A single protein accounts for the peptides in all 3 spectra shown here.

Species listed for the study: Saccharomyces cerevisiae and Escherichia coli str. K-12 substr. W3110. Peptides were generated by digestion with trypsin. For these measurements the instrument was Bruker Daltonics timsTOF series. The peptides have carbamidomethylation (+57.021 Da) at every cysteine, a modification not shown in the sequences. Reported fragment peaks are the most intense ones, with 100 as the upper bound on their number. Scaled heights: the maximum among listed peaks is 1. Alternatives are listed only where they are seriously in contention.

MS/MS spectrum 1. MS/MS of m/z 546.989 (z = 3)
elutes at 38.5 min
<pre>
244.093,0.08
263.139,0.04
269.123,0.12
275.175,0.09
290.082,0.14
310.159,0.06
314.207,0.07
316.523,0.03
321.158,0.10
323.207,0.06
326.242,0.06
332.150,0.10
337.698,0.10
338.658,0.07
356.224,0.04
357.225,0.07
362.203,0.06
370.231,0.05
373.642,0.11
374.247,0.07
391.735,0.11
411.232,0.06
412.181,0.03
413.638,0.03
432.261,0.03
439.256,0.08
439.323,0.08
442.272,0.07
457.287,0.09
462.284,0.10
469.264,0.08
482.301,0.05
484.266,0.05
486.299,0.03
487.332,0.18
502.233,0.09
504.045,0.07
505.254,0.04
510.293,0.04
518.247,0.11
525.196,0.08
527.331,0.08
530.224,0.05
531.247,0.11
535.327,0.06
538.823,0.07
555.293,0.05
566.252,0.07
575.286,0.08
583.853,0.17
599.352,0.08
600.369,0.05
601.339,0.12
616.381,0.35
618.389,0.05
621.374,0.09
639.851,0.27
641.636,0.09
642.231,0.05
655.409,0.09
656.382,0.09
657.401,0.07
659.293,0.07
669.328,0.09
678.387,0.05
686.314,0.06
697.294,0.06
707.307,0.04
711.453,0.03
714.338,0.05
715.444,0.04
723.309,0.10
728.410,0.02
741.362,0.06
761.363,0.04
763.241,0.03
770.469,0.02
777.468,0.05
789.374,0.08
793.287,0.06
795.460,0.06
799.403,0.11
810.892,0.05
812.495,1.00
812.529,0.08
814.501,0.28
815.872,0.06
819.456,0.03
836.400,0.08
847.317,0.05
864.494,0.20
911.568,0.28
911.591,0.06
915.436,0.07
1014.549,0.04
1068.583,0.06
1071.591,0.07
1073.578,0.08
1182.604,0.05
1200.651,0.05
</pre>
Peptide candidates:
#1 LLVLECVPVELAKR (firm)
Ions assigned: y7 812.495, y5 616.381, y8 911.568, y4 487.332, int(VLEC) 502.233, b4 439.323, int(PVEL) 439.256, y5-17 599.352, y9 1071.591, y3-17 357.225, y3 374.247, y7-17 795.460, b3 326.242, y10 1200.651, y6 715.444, int(PVELA) 510.293, b6 728.410

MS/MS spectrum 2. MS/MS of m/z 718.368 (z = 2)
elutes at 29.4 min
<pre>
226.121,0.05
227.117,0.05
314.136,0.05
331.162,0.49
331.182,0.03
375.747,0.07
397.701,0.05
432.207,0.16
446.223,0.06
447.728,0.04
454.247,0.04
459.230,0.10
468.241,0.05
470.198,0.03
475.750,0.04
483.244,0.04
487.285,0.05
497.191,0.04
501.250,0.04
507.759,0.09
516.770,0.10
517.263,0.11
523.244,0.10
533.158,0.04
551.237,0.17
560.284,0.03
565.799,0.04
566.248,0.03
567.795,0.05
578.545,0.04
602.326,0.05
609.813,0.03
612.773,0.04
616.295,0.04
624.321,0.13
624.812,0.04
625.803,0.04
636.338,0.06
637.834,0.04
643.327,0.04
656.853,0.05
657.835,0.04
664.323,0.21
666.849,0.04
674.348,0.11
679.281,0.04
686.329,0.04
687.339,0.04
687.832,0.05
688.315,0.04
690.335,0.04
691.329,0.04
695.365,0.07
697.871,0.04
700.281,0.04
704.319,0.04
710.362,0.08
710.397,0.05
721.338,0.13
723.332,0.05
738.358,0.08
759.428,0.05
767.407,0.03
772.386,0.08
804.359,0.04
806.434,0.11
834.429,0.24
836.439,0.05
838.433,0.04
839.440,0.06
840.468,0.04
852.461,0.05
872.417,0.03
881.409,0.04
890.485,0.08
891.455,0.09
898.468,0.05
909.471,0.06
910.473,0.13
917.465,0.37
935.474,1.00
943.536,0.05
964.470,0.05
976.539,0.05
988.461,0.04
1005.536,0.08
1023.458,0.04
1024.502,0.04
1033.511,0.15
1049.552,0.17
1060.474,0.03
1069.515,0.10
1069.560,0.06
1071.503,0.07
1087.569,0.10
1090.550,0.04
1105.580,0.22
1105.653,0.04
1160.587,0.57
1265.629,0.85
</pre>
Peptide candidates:
#1 AVPVCGHLGLTPQS (firm)
Ions assigned: y12 1265.629, y3 331.162, b8 834.429, b11 1105.580, int(PVCGHL) 664.323, int(PVCGH) 551.237, y4 432.207, y12-18^2 624.321, b7 721.338, a8 806.434, y13-17^2 674.348, y10 1069.515, b11-18 1087.569, b9 891.455, y9 909.471, b9^2 446.223, y3-17 314.136, b13-18^2 656.853, y6 602.326, y8 852.461, y12-17^2 624.812

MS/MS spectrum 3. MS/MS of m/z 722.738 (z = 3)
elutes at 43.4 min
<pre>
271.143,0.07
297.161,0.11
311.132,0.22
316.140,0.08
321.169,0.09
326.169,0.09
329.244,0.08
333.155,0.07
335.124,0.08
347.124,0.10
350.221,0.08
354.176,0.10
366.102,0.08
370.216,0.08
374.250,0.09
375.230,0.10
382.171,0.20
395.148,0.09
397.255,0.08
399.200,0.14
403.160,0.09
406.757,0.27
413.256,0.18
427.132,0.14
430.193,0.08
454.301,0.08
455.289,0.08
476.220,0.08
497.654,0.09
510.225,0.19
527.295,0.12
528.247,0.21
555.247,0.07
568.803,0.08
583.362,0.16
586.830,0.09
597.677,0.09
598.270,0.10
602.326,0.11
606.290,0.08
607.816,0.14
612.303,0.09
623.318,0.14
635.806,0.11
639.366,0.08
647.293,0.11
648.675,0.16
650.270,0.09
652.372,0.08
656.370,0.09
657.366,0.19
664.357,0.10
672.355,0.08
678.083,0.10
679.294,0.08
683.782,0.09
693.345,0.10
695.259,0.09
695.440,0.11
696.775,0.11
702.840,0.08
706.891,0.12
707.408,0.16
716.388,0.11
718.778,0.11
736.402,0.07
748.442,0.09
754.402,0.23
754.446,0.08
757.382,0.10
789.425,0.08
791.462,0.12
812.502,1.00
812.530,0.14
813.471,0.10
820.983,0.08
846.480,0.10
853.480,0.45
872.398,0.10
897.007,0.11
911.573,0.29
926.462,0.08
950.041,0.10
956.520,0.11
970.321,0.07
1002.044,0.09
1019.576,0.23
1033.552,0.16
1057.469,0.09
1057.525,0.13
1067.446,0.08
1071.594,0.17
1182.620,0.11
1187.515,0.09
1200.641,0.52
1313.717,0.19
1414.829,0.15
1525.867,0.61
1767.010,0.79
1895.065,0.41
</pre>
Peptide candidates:
#1 EAAGAQLLVLECVPVELAKR (firm)
Ions assigned: y7 812.502, y15 1767.010, y13 1525.867, y10 1200.641, b9 853.480, y17 1895.065, y8 911.573, y7^2 406.757, b8 754.402, b4-18 311.132, b6 528.247, b5-18 382.171, b6-18 510.225, y11 1313.717, y11^2 657.366, y9 1071.594, b7-18 623.318, y9-18^2 527.295, y12^2 706.891, y10-18 1182.620, y3 374.250, int(PVE) 326.169, y13-18^2 754.446, int(LVLE) 455.289, int(QLLV) 454.301, b8-18 736.402

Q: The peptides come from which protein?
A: 3-methyl-2-oxobutanoate hydroxymethyltransferase (panB, Q8X929, Escherichia coli).

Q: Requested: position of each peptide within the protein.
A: AVPVCGHLGLTPQS (130-143), EAAGAQLLVLECVPVELAKR (171-190), LLVLECVPVELAKR (177-190).

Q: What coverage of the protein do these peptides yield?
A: 34 of 264 residues covered (13%).